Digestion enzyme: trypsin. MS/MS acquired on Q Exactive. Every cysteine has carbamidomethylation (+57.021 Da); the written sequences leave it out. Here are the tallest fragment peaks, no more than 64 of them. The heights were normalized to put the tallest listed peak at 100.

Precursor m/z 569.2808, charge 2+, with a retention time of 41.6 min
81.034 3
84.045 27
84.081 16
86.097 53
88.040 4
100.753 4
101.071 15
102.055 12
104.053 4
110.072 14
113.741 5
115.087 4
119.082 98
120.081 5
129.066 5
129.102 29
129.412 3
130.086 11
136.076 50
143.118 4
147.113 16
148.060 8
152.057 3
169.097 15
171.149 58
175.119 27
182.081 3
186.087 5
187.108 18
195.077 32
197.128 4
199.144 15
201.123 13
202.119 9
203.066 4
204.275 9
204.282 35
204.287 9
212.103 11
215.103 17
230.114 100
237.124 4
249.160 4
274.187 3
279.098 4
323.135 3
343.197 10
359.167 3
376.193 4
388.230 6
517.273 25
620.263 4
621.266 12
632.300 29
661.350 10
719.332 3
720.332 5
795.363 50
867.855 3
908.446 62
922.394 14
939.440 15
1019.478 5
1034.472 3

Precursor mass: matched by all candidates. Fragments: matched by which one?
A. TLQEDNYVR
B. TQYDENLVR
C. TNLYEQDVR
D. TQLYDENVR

D (TQLYDENVR).

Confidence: 99%
Fragment assignments:
  84.045 imm E-H2O
  86.097 imm L/I
  88.040 imm D
  101.071 imm Q
  102.055 imm E
  136.076 imm Y
  175.119 y1
  202.119 a2
  212.103 b2-H2O
  230.114 b2
  274.187 y2
  279.098 int(YD)
  343.197 b3
  388.230 y3
  517.273 y4
  632.300 y5
  795.363 y6
  908.446 y7
  1019.478 y8-NH3